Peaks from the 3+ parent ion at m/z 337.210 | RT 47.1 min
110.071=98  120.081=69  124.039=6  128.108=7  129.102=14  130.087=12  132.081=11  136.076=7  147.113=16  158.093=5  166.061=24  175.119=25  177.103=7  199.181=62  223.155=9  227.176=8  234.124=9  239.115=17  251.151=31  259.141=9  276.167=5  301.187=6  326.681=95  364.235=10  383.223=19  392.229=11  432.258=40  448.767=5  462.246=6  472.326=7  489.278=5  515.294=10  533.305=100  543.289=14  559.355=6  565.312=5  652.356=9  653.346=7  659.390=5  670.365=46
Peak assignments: 110.071 = H immonium, 158.093 = y1-17, 175.119 = y1, 199.181 = a2, 223.155 = int. IH-28, 227.176 = b2, 239.115 = int. HT, 251.151 = int. IH, 259.141 = y2-17, 276.167 = y2, 326.681 = y6-18^2+, 364.235 = int. LIH, 383.223 = y7-18^2+, 392.229 = y7^2+, 432.258 = y4, 448.767 = y8^2+, 515.294 = y5-18, 533.305 = y5, 652.356 = y6-18, 670.365 = y6
Candidates, best first:
- LLIHTGVTR	high
Formula: C45H80N14O12; Calculated monoisotopic mass: 1008.6080 Da; Bonds covered: 7 of 8; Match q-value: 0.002; Precursor neutral mass: 1008.608 Da

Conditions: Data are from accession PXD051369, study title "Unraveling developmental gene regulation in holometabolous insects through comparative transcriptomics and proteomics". The sample was prepared from Bombyx mori. Sample conditions: material: whole animal; time: pupa, day 3 post-pupation; stage: pupa. Proteolysis: trypsin. Fragmentation by HCD; spectra measured on Orbitrap Exploris 480.